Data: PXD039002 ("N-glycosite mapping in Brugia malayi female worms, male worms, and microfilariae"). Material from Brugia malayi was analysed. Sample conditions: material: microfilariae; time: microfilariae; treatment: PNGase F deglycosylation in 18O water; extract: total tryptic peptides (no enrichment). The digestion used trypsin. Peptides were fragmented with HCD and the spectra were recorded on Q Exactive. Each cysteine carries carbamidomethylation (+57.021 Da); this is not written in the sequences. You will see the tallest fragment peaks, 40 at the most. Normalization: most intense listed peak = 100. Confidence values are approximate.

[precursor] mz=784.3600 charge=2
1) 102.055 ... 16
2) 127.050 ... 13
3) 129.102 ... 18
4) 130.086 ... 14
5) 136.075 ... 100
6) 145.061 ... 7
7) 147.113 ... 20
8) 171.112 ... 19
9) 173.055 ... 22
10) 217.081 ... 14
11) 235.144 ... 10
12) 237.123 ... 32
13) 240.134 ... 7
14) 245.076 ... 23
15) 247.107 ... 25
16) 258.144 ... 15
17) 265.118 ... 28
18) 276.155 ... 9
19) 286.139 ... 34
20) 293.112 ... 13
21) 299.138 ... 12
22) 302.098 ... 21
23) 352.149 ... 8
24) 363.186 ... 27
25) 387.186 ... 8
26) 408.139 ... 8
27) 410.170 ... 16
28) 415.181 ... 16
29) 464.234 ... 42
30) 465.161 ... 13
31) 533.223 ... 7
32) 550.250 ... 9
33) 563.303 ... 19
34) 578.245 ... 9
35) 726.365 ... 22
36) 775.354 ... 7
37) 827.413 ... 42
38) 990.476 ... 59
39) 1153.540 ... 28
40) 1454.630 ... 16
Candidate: IGDEYYTYVTSEK
ID confidence: 99%
Error: -2.2 ppm | Bond coverage: 12 of 12 | Taxon: Brugia malayi | Measured neutral mass: 1566.705 Da | Stretches of unproven order: none
Peak identities:
- 147.113: y1
- 276.155: y2
- 363.186: y3
- 464.234: y4
- 563.303: y5
- 726.365: y6
- 827.413: y7
- 990.476: y8
- 1153.540: y9
- 1454.630: y12
- 171.112: b2
- 286.139: b3
- 415.181: b4
- 578.245: b5
- 129.102: y1-H2O
- 130.086: y1-NH3
- 258.144: a3
- 387.186: a4
- 550.250: a5
- 775.354: p-H2O++
- 145.061: internal GD-CO
- 173.055: internal GD
- 217.081: internal SE
- 237.123: internal YT-CO
- 245.076: internal DE
- 247.107: internal YT-H2O
- 265.118: internal YT
- 293.112: internal EY
- 302.098: internal GDE
- 408.139: internal DEY
- 465.161: internal GDEY
- 102.055: imm. E
- 136.075: imm. Y